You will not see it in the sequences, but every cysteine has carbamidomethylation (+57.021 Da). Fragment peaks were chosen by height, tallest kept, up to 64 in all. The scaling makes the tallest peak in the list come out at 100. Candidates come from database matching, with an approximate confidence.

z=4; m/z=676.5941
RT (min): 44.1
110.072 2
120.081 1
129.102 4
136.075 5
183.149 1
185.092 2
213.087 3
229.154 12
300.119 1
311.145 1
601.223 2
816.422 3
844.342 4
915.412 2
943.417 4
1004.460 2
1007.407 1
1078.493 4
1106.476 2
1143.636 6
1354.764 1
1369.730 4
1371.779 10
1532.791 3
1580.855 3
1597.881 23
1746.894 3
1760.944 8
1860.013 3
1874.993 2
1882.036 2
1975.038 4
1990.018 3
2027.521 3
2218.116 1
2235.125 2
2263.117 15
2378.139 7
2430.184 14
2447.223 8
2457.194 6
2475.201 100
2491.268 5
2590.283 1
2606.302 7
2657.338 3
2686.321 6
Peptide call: PDSWDKDVYPEPPRRTPVQPNPI - 90%
Mods: none
Formula: C122H183N33O37
Monoisotopic mass: 2702.3453 Da
Mass error: +0.8 ppm
Share of listed intensity explained: 66%
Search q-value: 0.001
From protein: NADH dehydrogenase [ubiquinone] 1 beta subcomplex subunit 10 (NDUFB10, O96000)
Protein positions: 2-24
Residues the ladder does not order: W4-D5, P10-E11, P12-N21, P22-I23
Ion assignments: {"2475.201": "b21", "1597.881": "y14", "229.154": "y2", "1371.779": "y12", "1760.944": "y15", "2606.302": "y22", "2457.194": "b21-H2O", "136.075": "immonium Y", "2491.268": "y21", "844.342": "b7", "1975.038": "y17", "943.417": "b8", "1860.013": "y16", "213.087": "b2", "1580.855": "y14-NH3", "601.223": "b5", "1106.476": "b9", "185.092": "a2", "300.119": "b3", "1354.764": "y12-NH3"}

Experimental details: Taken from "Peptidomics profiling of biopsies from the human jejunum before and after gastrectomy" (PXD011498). This one is from Homo sapiens. Take into account that no protease digestion was applied to these peptides. Data were collected on Q Exactive.